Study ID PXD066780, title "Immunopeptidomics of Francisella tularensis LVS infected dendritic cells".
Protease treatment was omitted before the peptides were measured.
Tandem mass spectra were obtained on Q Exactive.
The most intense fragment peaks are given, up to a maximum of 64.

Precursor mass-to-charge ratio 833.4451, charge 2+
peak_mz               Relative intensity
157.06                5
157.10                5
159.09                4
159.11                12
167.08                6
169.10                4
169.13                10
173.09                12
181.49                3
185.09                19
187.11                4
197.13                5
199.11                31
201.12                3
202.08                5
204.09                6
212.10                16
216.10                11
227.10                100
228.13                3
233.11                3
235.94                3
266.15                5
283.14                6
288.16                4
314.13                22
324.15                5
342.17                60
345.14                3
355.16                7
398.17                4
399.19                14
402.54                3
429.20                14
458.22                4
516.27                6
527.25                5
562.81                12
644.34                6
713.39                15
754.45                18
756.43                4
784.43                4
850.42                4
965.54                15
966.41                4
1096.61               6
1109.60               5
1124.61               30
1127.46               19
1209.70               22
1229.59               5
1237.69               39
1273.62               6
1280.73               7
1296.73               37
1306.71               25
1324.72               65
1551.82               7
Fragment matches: y3 +PEP (342.17), y4 +S (429.20), y11 (1109.60), b2 +SQ (216.10), b3 +E (345.14), b4 +L (458.22), b6 +VR (713.39), b7 +A (784.43), b11 (1124.61), b11^2 (562.81), b12 +L (1237.69), b13 +S (1324.72), y2-H2O (227.10), y3-H2O (324.15), b13-H2O (1306.71), a7 (756.43), a11 (1096.61), a12 (1209.70), a13 (1296.73), internal SP-CO (157.10), internal SP-H2O (167.08), internal AP (169.10), internal TA (173.09), internal SP (185.09), internal PT (199.11), internal LS (201.12), internal SPE (314.13)
Call: SQELVRAPTAALSPEP
Assignment confidence: 0.99
Close rivals: -
Modified residues: none; Intensity explained: 71%; Backbone bonds with an ion: 9 of 15; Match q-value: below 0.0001; Precursor neutral mass: 1664.876 Da; Residues whose order the peaks leave open: S1-Q2, P8-A11, P14-P16